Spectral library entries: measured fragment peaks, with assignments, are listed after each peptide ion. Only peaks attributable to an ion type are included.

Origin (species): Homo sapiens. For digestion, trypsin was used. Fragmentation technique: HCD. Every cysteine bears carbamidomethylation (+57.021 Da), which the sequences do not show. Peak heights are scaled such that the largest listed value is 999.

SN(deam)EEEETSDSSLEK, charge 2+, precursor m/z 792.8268
102.055 347 imm E
129.102 382 y1-H2O
130.086 93 y1-NH3
147.113 279 y1
203.066 684 b2
217.082 153 int. N(deam)E-CO
241.083 163 int. EE-H2O
245.075 339 int. N(deam)E
259.092 365 int. EE
276.155 146 y2
304.114 314 a3
314.099 117 b3-H2O
332.108 913 b3
388.133 115 int. EEE
389.237 98 y3
433.159 88 a4
443.142 151 b4-H2O
461.152 155 b4
563.302 131 y5
572.182 122 b5-H2O
678.329 128 y6
783.819 403 prec-H2O^2
866.408 999 y8
977.443 251 y9-H2O
995.451 839 y9
1124.494 841 y10
1253.543 968 y11
Est. probability: 0.99